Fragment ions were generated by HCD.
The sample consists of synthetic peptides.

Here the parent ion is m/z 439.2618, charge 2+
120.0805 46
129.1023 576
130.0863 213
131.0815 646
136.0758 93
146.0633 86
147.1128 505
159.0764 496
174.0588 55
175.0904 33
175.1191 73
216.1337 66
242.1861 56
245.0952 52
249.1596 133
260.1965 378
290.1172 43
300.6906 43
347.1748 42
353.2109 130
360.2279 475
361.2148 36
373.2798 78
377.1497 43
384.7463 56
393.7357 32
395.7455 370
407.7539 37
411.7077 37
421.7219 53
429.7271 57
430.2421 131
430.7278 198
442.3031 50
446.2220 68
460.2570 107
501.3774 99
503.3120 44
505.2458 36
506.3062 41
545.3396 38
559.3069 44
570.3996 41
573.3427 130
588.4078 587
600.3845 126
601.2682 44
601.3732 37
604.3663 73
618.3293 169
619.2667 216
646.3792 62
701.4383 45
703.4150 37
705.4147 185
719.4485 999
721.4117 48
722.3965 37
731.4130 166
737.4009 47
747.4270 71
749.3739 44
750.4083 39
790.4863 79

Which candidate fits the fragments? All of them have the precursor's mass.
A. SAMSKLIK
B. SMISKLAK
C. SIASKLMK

A, that is, SAMSKLIK. In terms of matched b and y ions, the counts are 15 for A, 4 for B and 5 for C.

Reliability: 99%
Interpreted peaks: 129.10 = y1-H2O+; 130.09 = y1-NH3+; 131.08 = a2+; 147.11 = y1+; 159.08 = b2+; 216.13 = internal-SK; 242.19 = y2-H2O+; 260.20 = y2+; 290.12 = b3+; 347.17 = internal-MSK; 360.23 = y6++; 373.28 = y3+; 377.15 = b4+; 395.75 = y7++; 442.30 = internal-SKLI; 460.26 = internal-MSKL; 501.38 = y4+; 505.25 = b5+; 570.40 = y5-H2O+; 588.41 = y5+; 618.33 = b6+; 701.44 = y6-H2O+; 703.42 = a7+; 719.45 = y6+; 731.41 = b7+; 790.49 = y7+